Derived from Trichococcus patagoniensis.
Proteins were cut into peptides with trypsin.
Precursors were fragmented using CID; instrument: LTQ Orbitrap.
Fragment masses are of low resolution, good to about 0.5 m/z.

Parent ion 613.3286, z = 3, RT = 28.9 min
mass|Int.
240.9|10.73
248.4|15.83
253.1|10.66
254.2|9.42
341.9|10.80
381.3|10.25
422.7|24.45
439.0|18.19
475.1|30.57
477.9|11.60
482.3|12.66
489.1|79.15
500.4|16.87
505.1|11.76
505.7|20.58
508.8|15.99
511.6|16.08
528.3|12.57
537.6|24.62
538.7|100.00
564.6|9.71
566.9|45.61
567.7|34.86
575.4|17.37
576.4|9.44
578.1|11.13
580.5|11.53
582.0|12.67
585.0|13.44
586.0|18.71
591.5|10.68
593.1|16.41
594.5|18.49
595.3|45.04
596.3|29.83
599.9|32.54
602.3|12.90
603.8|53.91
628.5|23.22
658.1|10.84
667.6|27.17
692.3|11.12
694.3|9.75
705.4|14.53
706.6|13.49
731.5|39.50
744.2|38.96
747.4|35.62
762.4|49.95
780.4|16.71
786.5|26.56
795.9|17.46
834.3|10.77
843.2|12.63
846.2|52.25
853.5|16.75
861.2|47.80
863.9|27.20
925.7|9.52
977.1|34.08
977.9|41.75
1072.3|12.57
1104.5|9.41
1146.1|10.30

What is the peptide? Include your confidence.
1. VGDHVIAGDIVGTVQETK - 0.99

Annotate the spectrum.
505.1: y4, 253.1: y4²⁺, 705.4: y6, 762.4: y7, 861.2: y8, 580.5: y17³⁺, 692.3: b7, 489.1: b10²⁺, 538.7: b11²⁺, 667.6: b14²⁺, 731.5: b15²⁺, 795.9: b16²⁺, 846.2: b17²⁺

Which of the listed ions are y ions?
y4, y6, y7, y8 and y17.

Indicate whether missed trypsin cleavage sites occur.
Count: 0.

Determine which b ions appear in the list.
b7, b10, b11, b14, b15, b16 and b17.

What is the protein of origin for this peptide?
V-type ATP synthase alpha chain (atpA, A0A2T5IRF4), residues 126 to 143.